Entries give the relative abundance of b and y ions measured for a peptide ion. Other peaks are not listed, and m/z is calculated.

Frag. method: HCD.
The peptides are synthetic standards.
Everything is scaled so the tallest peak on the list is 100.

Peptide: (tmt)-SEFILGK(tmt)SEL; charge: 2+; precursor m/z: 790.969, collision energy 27
317.202 14 b1+
446.245 38 b2+
593.313 21 b3+
617.384 47 b7++
660.900 27 b8++
705.434 7 y4+
706.397 37 b4+
725.421 100 b9++
762.456 57 y5+
819.481 32 b5+
875.540 32 y6+
988.624 12 y7+
1135.692 15 y8+

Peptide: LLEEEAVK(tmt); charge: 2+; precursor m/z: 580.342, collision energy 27
227.175 37 b2+
356.218 19 b3+
376.276 100 y1+
467.258 12 y6++
475.344 66 y2+
485.261 12 b4+
523.800 7 y7++
546.381 66 y3+
614.303 9 b5+
675.424 42 y4+
685.340 13 b6+
784.409 6 b7+
804.466 35 y5+
933.509 29 y6+

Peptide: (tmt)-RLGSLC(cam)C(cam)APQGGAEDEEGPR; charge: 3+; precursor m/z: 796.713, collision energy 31
175.119 6 y1+
272.172 2 y2+
322.208 1 b4++
329.193 28 y3+
378.750 3 b5++
386.271 3 b1+
458.236 14 y4+
458.765 10 b6++
538.781 52 b7++
572.747 2 y11++
574.299 100 b8++
587.278 29 y5+
621.273 68 y12++
622.826 11 b9++
643.409 1 b4+
656.792 7 y13++
686.855 43 b10++
702.305 11 y6+
715.366 16 b11++
743.876 12 b12++
756.493 3 b5+
779.395 10 b13++
831.348 9 y7+
843.916 11 b14++
901.430 37 b15++
916.524 3 b6+
959.406 19 y9+
965.951 16 b16++
1016.428 67 y10+
1030.472 23 b17++
1058.983 7 b18++
1076.554 7 b7+
1107.510 3 b19++
1144.487 15 y11+
1147.591 44 b8+
1241.539 90 y12+
1312.576 7 y13+
1372.703 2 b10+
1472.607 3 y14+

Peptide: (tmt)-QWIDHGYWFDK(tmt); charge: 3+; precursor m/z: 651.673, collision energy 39
120.081 4 imm(F)
358.229 25 b1+
376.276 84 y1+
455.243 66 b5++
483.753 100 b6++
491.303 42 y2+
544.308 25 b2+
565.285 14 b7++
591.301 3 y7++
638.371 62 y3+
657.392 17 b3+
772.419 87 b4+
789.372 1 b10++
824.450 34 y4+
909.478 4 b5+
966.500 3 b6+
987.514 7 y5+
1044.535 11 y6+
1129.563 1 b7+

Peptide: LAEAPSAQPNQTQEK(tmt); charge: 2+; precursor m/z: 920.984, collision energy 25
185.128 10 b2+
314.171 11 b3+
376.276 7 y1+
385.208 13 b4+
505.318 5 y2+
537.293 6 y7++
569.293 4 b6+
601.322 3 y8++
633.377 6 y3+
640.330 10 b7+
728.883 100 y11++
734.425 6 y4+
764.402 27 y12++
768.389 28 b8+
828.923 2 y13++
862.483 2 y5+
1073.579 100 y7+
1201.637 15 y8+
1272.675 8 y9+
1359.707 5 y10+
1456.759 22 y11+

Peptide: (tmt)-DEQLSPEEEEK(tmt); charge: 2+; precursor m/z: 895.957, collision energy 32
345.197 39 b1+
376.276 49 y1+
474.240 44 b2+
495.253 2 y6++
505.318 31 y2+
602.298 68 b3+
634.361 26 y3+
715.382 67 b4+
763.404 20 y4+
802.414 90 b5+
892.446 6 y5+
899.467 2 b6+
989.499 100 y6+
1028.510 15 b7+
1076.531 61 y7+
1157.552 14 b8+
1189.615 25 y8+
1286.595 13 b9+
1317.674 14 y9+
1415.638 15 b10+
1446.716 12 y10+

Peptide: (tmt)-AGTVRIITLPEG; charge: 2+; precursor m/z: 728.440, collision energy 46
205.082 11 y2+
301.207 27 b1+
302.135 81 y3+
358.229 41 b2+
414.269 8 b6++
459.276 100 b3+
470.811 11 b7++
521.335 14 b8++
558.345 54 b4+
827.530 8 b6+
940.614 8 b7+
1041.662 14 b8+
1155.673 11 y11+

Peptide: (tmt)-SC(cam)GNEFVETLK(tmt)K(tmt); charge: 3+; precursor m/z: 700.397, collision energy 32
317.202 26 b1+
367.270 16 y2++
376.276 62 y1+
423.812 22 y3++
474.336 100 y4++
477.233 14 b2+
534.254 7 b3+
538.858 38 y5++
588.392 26 y6++
648.297 18 b4+
661.926 45 y7++
726.447 12 y8++
733.534 40 y2+
777.340 71 b5+
783.469 9 y9++
811.980 21 y10++
846.618 18 y3+
862.458 55 b11++
891.995 35 y11++
924.408 46 b6+
947.665 24 y4+
1023.477 21 b7+
1076.708 29 y5+
1152.519 27 b8+
1175.776 10 y6+
1253.567 8 b9+
1322.845 5 y7+
1366.651 5 b10+

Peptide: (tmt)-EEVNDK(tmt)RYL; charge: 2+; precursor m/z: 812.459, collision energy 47
295.165 4 y2+
359.213 74 b1+
404.766 17 y4++
451.266 15 y3+
488.255 100 b2+
587.324 28 b3+
665.380 2 b7++
701.367 20 b4+
808.524 62 y4+
816.394 48 b5+
923.551 3 y5+
1136.662 5 y7+
1173.652 2 b6+
1265.705 5 y8+